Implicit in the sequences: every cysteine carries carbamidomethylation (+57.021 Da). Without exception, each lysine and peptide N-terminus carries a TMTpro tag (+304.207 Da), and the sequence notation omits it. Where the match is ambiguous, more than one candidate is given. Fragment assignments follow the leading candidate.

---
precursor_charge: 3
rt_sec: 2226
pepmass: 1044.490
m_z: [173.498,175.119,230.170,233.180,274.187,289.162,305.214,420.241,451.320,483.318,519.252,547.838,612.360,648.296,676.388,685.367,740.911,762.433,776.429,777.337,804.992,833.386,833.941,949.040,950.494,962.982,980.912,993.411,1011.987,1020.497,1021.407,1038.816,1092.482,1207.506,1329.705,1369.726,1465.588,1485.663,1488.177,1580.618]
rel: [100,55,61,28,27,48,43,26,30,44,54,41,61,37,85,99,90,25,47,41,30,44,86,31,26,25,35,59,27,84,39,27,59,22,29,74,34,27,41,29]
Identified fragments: 175.119 -> y_1+ | 289.162 -> y_2+ | 519.252 -> y_4+ | 648.296 -> y_5+ | 777.337 -> y_6+ | 993.411 -> y_8+ | 1092.482 -> y_9+ | 1207.506 -> y_10+ | 1465.588 -> y_12+ | 1580.618 -> y_13+ | 483.318 -> b_3++ | 547.838 -> b_4++ | 612.360 -> b_5++ | 676.388 -> b_6++ | 740.911 -> b_7++ | 776.429 -> b_8++ | 833.941 -> b_9++ | 962.982 -> b_11++ | 1020.497 -> b_12++ | 1011.987 -> b_12-NH3++ | 1038.816 -> precursor-NH3+++ | 305.214 -> cleaved tag
Likeliest peptide: KVEEEQEADEEDVSEEETENR 0.99
Elemental formula: C115[13C]14H205N29[15N]4O56 | Calculated monoisotopic mass: 3130.4559 Da | Backbone bonds with an ion: 15 of 20 | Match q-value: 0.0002 | Protein match: Thioredoxin-related transmembrane protein 1 (Tmx1, A0A8I6A1Z5) | Neutral mass: 3130.448 Da | Order not shown by the fragments: K1-E3, S14-E15, T18-E19

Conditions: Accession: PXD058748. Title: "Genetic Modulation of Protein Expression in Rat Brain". The sample analysed here came from Rattus norvegicus. Conditions of this sample: material: whole brain. The protein sample was treated with trypsin for digestion. Spectra were recorded on Orbitrap Fusion using HCD fragmentation.